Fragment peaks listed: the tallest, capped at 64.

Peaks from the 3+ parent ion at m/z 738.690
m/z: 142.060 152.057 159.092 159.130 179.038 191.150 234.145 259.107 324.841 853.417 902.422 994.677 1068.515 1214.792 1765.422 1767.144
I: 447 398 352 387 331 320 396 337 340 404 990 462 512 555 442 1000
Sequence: TPIAEFNEIMSQC[Carbamidomethyl]QALFSK
Est. probability: 60%
Matched peaks: 234.145 y2; 853.417 y7; 1068.515 y9; 902.422 b8

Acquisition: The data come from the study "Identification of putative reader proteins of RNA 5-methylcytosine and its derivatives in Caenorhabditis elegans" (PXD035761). Source species: Caenorhabditis elegans. The sample: material: whole worm lysate, RNA bait pulldown; time: gravid adult; medium: NGM plates with E. coli HB101. The proteins had been digested by trypsin. MS used: Q Exactive. Charge deconvolution was applied to those fragments whose charge was readable.